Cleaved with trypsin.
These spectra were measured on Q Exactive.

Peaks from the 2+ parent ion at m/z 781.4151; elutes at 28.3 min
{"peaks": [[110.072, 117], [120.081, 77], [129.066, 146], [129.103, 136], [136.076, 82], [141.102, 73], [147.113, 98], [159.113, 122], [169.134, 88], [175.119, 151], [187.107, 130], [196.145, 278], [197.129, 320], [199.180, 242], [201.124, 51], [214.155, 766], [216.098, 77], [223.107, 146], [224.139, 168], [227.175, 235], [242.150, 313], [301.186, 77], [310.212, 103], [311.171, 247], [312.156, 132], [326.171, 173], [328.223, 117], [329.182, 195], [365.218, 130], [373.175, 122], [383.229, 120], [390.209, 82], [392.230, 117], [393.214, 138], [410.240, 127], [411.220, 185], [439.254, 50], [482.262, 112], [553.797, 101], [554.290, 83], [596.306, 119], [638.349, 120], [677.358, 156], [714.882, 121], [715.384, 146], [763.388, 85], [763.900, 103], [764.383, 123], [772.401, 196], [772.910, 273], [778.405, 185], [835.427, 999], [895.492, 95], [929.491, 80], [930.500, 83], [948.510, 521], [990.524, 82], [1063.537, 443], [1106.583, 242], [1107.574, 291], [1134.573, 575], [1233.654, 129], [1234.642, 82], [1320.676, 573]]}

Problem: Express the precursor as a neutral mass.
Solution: Take the m/z, subtract 1.00728, multiply what remains by 2, and you get 1560.816 Da.

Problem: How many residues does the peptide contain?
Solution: Length: 15 residues.

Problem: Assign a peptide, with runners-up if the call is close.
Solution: QISVADIGTSTVQSR
Match probability: 99%

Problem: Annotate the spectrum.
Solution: y8 = 835.43; a2 = 214.16; y11 = 1134.57; y13 = 1320.68; y9 = 948.51; y10 = 1063.54; b2 = 242.15; prec-H2O^2+ M+1 = 772.91; b3-H2O = 311.17; prec-H2O^2+ = 772.40; b3 = 329.18; y7 = 778.41; b4-NH3 = 411.22; b2-H2O = 224.14; y6 = 677.36; y1 = 175.12; b3-NH3 = 312.16; internal-SV = 187.11; y12 = 1233.65; b4-H2O = 410.24; internal-SVAD = 373.18; internal-SV-CO = 159.11; b6-H2O = 596.31; b5-NH3 = 482.26; y9-H2O = 930.50; y3 = 390.21; internal-QS = 216.10; a3 = 301.19; internal-IS = 201.12

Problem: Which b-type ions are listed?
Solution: b2 and b3.

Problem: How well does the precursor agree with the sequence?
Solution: theoretical_mz=781.4127; error=+3.1 ppm.